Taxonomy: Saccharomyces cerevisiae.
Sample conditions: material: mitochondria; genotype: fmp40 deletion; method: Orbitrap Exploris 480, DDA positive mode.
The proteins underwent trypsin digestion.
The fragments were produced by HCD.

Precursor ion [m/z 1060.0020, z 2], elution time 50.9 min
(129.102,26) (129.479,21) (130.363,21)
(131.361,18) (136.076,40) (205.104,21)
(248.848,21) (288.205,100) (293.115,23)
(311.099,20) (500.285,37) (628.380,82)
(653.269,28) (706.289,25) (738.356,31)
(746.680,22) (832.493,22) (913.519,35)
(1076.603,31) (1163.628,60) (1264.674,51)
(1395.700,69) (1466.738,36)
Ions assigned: [(136.076, "imm. Y"), (205.104, "a2"), (288.205, "y2"), (293.115, "YE internal"), (500.285, "y4"), (628.380, "y5"), (653.269, "b5"), (706.289, "b6-H2O"), (913.519, "y8"), (1163.628, "y10"), (1264.674, "y11"), (1395.700, "y12"), (1466.738, "y13")]
Possible sequences:
  MTYEQAMTSYGIDKPDLR (prob. 0.90)
Modifications: none
Share of listed intensity explained: 72%
Backbone bonds with an ion: 8 of 17
Observed mass: 2117.989 Da
Order taken from the database: M1-Q5, S9-Y10, G11-D13, P15-D16, L17-R18